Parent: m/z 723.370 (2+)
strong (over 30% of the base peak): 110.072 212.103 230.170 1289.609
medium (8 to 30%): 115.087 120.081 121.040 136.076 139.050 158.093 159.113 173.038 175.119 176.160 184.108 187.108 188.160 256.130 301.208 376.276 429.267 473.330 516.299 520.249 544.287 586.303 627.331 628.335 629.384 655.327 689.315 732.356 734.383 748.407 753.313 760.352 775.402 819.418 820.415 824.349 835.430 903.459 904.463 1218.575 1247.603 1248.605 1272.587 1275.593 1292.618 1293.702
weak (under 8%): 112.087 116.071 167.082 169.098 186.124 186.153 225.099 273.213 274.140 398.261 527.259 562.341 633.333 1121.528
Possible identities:
  [TMT6plex]-PANDFQPNTGR, medium
Neutral mass: 1444.725 Da
Fragment matches: 112.087 -> immonium R-NH3 | 120.081 -> immonium F | 158.093 -> y1-NH3 | 175.119 -> y1 | 230.170 -> tag ion | 398.261 -> b2 | 527.259 -> y5-NH3 | 544.287 -> y5 | 627.331 -> b4 | 819.418 -> y7

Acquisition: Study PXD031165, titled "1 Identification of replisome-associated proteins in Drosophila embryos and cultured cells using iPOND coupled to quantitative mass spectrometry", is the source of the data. Biological source: Drosophila melanogaster. The sample: extract: iPOND streptavidin pull-down of EdU-labelled nascent chromatin; multiplexed conditions: EdU pulse and thymidine chase replicates. Digestion enzyme: trypsin. Fragmentation method: HCD.